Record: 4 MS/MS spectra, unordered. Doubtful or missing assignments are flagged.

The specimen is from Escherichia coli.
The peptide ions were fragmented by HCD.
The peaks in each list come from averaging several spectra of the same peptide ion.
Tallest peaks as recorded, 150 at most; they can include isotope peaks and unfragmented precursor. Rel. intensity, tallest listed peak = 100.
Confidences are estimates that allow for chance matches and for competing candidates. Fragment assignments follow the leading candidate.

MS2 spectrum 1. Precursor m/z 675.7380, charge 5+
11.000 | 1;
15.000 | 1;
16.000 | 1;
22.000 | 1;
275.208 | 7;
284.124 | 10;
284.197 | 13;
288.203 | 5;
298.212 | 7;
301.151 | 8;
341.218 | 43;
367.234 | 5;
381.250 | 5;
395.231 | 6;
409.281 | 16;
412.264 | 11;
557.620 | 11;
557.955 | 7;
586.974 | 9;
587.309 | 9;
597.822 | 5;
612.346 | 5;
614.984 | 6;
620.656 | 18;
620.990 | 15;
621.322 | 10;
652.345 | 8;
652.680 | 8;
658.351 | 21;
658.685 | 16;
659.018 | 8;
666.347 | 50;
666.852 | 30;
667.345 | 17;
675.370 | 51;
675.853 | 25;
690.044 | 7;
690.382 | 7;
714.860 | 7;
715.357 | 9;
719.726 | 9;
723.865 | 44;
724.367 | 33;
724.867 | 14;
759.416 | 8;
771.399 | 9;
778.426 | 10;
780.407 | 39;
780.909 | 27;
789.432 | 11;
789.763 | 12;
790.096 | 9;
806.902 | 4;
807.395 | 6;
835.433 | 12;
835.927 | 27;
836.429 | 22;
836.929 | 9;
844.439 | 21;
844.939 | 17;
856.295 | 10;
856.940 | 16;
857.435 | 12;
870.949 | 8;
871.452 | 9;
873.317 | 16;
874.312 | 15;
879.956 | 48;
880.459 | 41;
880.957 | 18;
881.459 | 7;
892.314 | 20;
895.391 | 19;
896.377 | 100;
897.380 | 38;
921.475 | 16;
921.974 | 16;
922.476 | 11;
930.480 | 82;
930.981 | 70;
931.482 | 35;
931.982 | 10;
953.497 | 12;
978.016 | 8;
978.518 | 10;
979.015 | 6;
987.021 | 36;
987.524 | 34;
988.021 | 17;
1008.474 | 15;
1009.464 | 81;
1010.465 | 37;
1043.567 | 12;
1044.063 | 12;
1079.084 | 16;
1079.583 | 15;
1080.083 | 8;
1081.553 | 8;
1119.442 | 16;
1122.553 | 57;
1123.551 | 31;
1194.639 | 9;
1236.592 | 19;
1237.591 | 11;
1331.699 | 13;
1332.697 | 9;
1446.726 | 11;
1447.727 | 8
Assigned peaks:
* 275.208 = y2+ +KK
* 412.264 = y3+ +H
* 612.346 = y5+ +AE
* 759.416 = y6+ +F
* 953.497 = y8+ +GH
* 1081.553 = y9+ +Q
* 1194.639 = y10+ +L
* 597.822 = y10++
* 1331.699 = y11+ +H
* 666.347 = y11++
* 1446.726 = y12+ +N(deam)
* 723.865 = y12++
* 780.407 = y13++ +I
* 844.439 = y14++ +Q
* 879.956 = y15++ +A
* 586.974 = y15+++
* 930.480 = y16++ +T
* 620.656 = y16+++
* 987.021 = y17++ +L
* 658.351 = y17+++
* 1043.567 = y18++ +L
* 1079.084 = y19++ +A
* 719.726 = y19+++
* 892.314 = b9+
* 1119.442 = b11+ +VQ
* 714.860 = y12-H2O++
* 715.357 = y12-NH3++
* 771.399 = y13-H2O++
* 835.433 = y14-H2O++
* 835.927 = y14-NH3++
* 870.949 = y15-H2O++
* 921.475 = y16-H2O++
* 978.016 = y17-H2O++
* 284.197 = int. VAL
* 298.212 = int. ALL
* 301.151 = int. TAQ
* 587.309 = y15+++ isotope
* 620.990 = y16+++ isotope
* 621.322 = y16+++ 2nd isotope
* 658.685 = y17+++ isotope
* 659.018 = y17+++ 2nd isotope
* 666.852 = y11++ isotope
* 667.345 = y11++ 2nd isotope
* 724.367 = y12++ isotope
* 724.867 = y12++ 2nd isotope
* 780.909 = y13++ isotope
* 836.429 = y14-NH3++ isotope
* 836.929 = y14-NH3++ 2nd isotope
* 844.939 = y14++ isotope
* 871.452 = y15-H2O++ isotope
* 880.459 = y15++ isotope
* 880.957 = y15++ 2nd isotope
* 881.459 = y15++ 3rd isotope
* 921.974 = y16-H2O++ isotope
* 922.476 = y16-H2O++ 2nd isotope
* 930.981 = y16++ isotope
* 931.482 = y16++ 2nd isotope
* 931.982 = y16++ 3rd isotope
* 978.518 = y17-H2O++ isotope
* 979.015 = y17-H2O++ 2nd isotope
* 987.524 = y17++ isotope
* 988.021 = y17++ 2nd isotope
* 1044.063 = y18++ isotope
* 1079.583 = y19++ isotope
* 1080.083 = y19++ 2nd isotope
* 1332.697 = y11+ isotope
* 1447.727 = y12+ isotope
Best match: DAN(deam)DTGSTEVQVALLTAQIN(deam)HLQGHFAEHKK - high
Protein: Small ribosomal subunit protein uS15 (rpsO, P0ADZ4)

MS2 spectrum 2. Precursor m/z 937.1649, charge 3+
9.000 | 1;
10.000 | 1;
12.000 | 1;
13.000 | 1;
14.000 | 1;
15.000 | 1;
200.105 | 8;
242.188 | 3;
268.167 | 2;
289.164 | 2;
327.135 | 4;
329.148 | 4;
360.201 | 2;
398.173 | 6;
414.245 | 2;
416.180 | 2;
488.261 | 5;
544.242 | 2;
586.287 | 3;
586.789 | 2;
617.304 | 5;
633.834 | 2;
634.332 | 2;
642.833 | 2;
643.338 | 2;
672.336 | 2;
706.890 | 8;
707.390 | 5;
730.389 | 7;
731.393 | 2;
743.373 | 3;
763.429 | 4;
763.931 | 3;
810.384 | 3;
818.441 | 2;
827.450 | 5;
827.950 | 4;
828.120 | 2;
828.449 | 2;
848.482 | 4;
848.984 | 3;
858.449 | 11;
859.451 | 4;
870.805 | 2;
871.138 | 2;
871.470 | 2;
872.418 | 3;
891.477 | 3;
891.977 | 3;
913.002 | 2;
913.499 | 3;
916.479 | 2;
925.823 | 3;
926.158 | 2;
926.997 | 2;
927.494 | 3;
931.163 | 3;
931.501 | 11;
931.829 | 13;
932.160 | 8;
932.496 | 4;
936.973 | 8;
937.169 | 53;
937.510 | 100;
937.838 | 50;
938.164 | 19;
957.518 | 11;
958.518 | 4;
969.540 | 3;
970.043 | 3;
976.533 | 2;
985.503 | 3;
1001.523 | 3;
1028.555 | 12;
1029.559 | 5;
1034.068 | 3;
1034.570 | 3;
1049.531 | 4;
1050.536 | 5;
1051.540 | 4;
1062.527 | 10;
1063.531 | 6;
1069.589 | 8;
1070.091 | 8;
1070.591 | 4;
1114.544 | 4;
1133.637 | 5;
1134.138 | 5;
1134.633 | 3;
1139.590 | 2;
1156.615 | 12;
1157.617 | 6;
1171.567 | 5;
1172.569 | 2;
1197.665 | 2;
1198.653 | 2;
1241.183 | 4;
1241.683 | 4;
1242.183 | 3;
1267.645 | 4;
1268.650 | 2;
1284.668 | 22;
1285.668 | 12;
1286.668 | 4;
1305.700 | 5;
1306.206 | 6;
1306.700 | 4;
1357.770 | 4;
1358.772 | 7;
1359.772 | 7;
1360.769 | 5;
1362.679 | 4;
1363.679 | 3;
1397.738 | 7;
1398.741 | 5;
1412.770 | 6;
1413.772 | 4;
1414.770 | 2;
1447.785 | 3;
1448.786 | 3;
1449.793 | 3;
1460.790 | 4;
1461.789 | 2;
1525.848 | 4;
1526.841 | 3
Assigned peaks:
* 289.164 = y2+ +NR
* 360.201 = y3+ +A
* 488.261 = y4+ +Q
* 617.304 = y5+ +E
* 730.389 = y6+ +L
* 858.449 = y7+ +Q
* 957.518 = y8+ +V
* 1028.555 = y9+ +A
* 1156.615 = y10+ +Q
* 1412.770 = y12+ +KQ
* 706.890 = y12++
* 848.482 = y15++ +GII
* 913.002 = y16++ +E
* 969.540 = y17++ +L
* 1034.068 = y18++ +E
* 1069.589 = y19++ +A
* 1133.637 = y20++ +K
* 1197.665 = y21++ +Q
* 1241.183 = y22++ +S
* 1305.700 = y23++ +E
* 870.805 = y23+++
* 913.499 = y24+++ +Q
* 200.105 = b2+ +AQ
* 329.148 = b3+ +E
* 416.180 = b4+ +S
* 544.242 = b5+ +Q
* 672.336 = b6+ +K
* 743.373 = b7+ +A
* 872.418 = b8+ +E
* 985.503 = b9+ +L
* 1114.544 = b10+ +E
* 1171.567 = b11+ +G
* 586.287 = b11++
* 642.833 = b12++ +I
* 1397.738 = b13+ +I
* 827.450 = b15++ +KQ
* 891.477 = b16++ +Q
* 926.997 = b17++ +A
* 976.533 = b18++ +V
* 1139.590 = y10-NH3+
* 398.173 = b4-H2O+
* 818.441 = b15-H2O++
* 931.163 = precursor-H2O+++
* 931.501 = precursor-NH3+++
* 937.169 = precursor+++
* 242.188 = int. IK
* 586.789 = b11++ isotope
* 643.338 = b12++ isotope
* 707.390 = y12++ isotope
* 731.393 = y6+ isotope
* 827.950 = b15++ isotope
* 828.449 = b15++ 2nd isotope
* 848.984 = y15++ isotope
* 859.451 = y7+ isotope
* 871.138 = y23+++ isotope
* 871.470 = y23+++ 2nd isotope
* 891.977 = b16++ isotope
* 927.494 = b17++ isotope
* 931.829 = precursor-NH3+++ isotope
* 932.160 = precursor-NH3+++ 2nd isotope
* 932.496 = precursor-NH3+++ 3rd isotope
* 937.510 = precursor+++ isotope
* 937.838 = precursor+++ 2nd isotope
* 938.164 = precursor+++ 3rd isotope
* 958.518 = y8+ isotope
* 970.043 = y17++ isotope
* 1029.559 = y9+ isotope
* 1034.570 = y18++ isotope
* 1070.091 = y19++ isotope
* 1070.591 = y19++ 2nd isotope
* 1134.138 = y20++ isotope
* 1134.633 = y20++ 2nd isotope
* 1157.617 = y10+ isotope
* 1172.569 = b11+ isotope
* 1241.683 = y22++ isotope
* 1242.183 = y22++ 2nd isotope
* 1306.206 = y23++ isotope
* 1306.700 = y23++ 2nd isotope
* 1398.741 = b13+ isotope
* 1413.772 = y12+ isotope
* 1414.770 = y12+ 2nd isotope
Best match: AQESQKAELEGIIKQQAVQLEQANR - high

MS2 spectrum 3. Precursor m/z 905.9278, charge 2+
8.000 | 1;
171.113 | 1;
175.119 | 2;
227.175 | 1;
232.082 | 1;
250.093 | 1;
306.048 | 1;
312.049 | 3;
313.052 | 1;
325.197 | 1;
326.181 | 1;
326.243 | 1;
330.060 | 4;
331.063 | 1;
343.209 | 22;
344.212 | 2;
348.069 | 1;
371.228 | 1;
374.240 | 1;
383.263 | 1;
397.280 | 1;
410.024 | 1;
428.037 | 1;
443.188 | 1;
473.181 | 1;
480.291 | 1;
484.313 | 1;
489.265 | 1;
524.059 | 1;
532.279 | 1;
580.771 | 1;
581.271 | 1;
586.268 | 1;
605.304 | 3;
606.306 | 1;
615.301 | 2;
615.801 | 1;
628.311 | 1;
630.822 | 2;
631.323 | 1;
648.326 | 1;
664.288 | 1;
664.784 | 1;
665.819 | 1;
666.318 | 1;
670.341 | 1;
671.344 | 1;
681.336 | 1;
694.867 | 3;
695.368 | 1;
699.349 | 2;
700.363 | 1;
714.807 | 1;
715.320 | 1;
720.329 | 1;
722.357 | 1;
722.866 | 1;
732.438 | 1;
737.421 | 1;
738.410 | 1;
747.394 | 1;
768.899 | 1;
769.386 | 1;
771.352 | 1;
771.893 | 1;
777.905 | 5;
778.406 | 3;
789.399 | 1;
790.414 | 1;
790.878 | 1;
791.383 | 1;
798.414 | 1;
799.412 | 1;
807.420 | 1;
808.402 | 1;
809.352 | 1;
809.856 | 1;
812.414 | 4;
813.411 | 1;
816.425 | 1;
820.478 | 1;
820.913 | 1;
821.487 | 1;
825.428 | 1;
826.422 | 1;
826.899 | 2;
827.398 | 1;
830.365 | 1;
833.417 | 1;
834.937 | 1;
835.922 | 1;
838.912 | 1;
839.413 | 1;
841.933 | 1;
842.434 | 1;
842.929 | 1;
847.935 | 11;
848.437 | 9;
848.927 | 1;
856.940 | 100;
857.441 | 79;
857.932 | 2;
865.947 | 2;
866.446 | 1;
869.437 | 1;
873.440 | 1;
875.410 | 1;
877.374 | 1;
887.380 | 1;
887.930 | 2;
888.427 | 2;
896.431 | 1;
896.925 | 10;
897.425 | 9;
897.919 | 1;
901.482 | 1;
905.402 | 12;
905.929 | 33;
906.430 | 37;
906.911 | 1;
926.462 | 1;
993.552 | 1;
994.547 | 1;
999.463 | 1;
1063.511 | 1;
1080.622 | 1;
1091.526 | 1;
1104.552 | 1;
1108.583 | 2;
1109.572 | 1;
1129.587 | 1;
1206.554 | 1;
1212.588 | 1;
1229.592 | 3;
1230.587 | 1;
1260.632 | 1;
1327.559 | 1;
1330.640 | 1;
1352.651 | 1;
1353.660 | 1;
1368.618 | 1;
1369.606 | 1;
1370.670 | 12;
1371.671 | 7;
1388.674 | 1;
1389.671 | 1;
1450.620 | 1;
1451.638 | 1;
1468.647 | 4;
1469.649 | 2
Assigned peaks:
* 175.119 = y1+ +R
* 343.209 = y3+ +PA
* 605.304 = y5+ +FD
* 720.329 = y6+ +D
* 1104.552 = y9+ +IRD
* 1260.632 = y11+ +GV
* 630.822 = y11++
* 694.867 = y12++ +K
* 826.899 = y14++ +PS(ph)
* 1091.526 = b10+
* 1206.554 = b11+ +D
* 1468.647 = b13+ +FD
* 325.197 = y3-H2O+
* 326.181 = y3-NH3+
* 777.905 = y14-H3PO4++
* 993.552 = b10-H3PO4+
* 1108.583 = b11-H3PO4+
* 1370.670 = b13-H3PO4+
* 856.940 = precursor-H3PO4++
* 896.925 = precursor-H2O++
* 905.929 = precursor++
* 344.212 = y3+ isotope
* 606.306 = y5+ isotope
* 631.323 = y11++ isotope
* 695.368 = y12++ isotope
* 778.406 = y14-H3PO4++ isotope
* 827.398 = y14++ isotope
* 857.441 = precursor-H3PO4++ isotope
* 857.932 = precursor-H3PO4++ 2nd isotope
* 897.425 = precursor-H2O++ isotope
* 897.919 = precursor-H2O++ 2nd isotope
* 906.430 = precursor++ isotope
* 994.547 = b10-H3PO4+ isotope
* 1109.572 = b11-H3PO4+ isotope
* 1371.671 = b13-H3PO4+ isotope
* 1469.649 = b13+ isotope
Best match: ASPS(ph)KGVIRDDFDPAR - medium; alternatively AS(ph)PSKGVIRDDFDPAR - very low
Protein: Tryptophan biosynthesis protein TrpCF (trpC, P00909)

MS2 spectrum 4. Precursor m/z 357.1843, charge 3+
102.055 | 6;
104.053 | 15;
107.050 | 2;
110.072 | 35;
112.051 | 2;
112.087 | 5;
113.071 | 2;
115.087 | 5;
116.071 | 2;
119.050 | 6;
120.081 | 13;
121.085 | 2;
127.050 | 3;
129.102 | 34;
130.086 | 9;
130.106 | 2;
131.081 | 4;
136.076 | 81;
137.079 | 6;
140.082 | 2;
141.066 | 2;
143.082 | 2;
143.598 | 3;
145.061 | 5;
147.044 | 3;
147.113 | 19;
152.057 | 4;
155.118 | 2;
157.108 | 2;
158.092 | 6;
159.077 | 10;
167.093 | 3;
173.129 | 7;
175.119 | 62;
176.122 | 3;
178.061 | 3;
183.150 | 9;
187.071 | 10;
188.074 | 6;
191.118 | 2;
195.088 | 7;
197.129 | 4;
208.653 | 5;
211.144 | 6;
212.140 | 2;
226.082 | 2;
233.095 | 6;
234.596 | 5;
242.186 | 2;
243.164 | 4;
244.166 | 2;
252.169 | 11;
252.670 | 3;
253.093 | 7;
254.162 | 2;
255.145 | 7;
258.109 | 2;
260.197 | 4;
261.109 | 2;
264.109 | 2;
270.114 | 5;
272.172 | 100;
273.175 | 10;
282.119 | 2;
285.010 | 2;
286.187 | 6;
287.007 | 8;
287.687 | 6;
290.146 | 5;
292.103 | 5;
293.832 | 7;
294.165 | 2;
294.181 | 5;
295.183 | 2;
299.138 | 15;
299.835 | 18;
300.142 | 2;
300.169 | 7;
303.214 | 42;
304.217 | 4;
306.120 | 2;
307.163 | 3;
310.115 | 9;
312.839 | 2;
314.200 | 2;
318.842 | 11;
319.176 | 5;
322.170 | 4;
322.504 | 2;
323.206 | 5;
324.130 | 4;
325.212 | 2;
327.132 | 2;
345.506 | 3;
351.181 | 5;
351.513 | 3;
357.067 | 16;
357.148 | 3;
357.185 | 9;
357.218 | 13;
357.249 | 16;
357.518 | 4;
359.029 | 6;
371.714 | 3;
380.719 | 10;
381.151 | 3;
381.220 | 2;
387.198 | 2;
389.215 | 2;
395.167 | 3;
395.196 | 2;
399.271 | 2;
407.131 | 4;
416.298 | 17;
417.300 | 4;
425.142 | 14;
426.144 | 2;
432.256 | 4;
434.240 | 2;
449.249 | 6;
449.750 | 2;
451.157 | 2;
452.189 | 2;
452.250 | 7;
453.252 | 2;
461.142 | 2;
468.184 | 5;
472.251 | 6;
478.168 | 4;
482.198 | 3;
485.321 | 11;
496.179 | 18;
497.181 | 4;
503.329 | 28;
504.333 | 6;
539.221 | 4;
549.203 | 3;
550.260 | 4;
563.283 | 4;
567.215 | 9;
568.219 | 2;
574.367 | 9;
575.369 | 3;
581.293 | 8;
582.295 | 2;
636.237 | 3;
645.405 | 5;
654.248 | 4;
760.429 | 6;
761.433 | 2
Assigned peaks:
* 175.119 = y1+ +R
* 303.214 = y2+ +K
* 416.298 = y3+ +I
* 208.653 = y3++
* 503.329 = y4+ +S
* 252.169 = y4++
* 574.367 = y5+ +A
* 287.687 = y5++
* 645.405 = y6+ +A
* 323.206 = y6++
* 760.429 = y7+ +D
* 380.719 = y7++
* 449.249 = y8++ +H
* 299.835 = y8+++
* 318.842 = y9+++ +G
* 310.115 = b3+ +DGH
* 425.142 = b4+ +D
* 496.179 = b5+ +A
* 567.215 = b6+ +A
* 654.248 = b7+ +S
* 157.108 = y1-H2O+
* 158.092 = y1-NH3+
* 286.187 = y2-NH3+
* 143.598 = y2-NH3++
* 399.271 = y3-NH3+
* 485.321 = y4-H2O+
* 243.164 = y4-H2O++
* 314.200 = y6-H2O++
* 371.714 = y7-H2O++
* 292.103 = b3-H2O+
* 407.131 = b4-H2O+
* 478.168 = b5-H2O+
* 549.203 = b6-H2O+
* 636.237 = b7-H2O+
* 145.061 = a2+
* 282.119 = a3+
* 468.184 = a5+
* 539.221 = a6+
* 351.181 = precursor-H2O+++
* 357.185 = precursor+++
* 258.109 = int. DAA
* 324.130 = int. HDA
* 381.151 = int. GHDA
* 395.167 = int. HDAA
* 110.072 = immonium H
* 112.087 = immonium R-NH3
* 176.122 = y1+ isotope
* 252.670 = y4++ isotope
* 300.169 = y8+++ isotope
* 304.217 = y2+ isotope
* 319.176 = y9+++ isotope
* 351.513 = precursor-H2O+++ isotope
* 357.518 = precursor+++ isotope
* 381.220 = y7++ isotope
* 417.300 = y3+ isotope
* 426.144 = b4+ isotope
* 449.750 = y8++ isotope
* 497.181 = b5+ isotope
* 504.333 = y4+ isotope
* 568.219 = b6+ isotope
* 575.369 = y5+ isotope
* 761.433 = y7+ isotope
Best match: DGHDAASIKR - high
Protein: Transketolase 1 (tktA, P27302)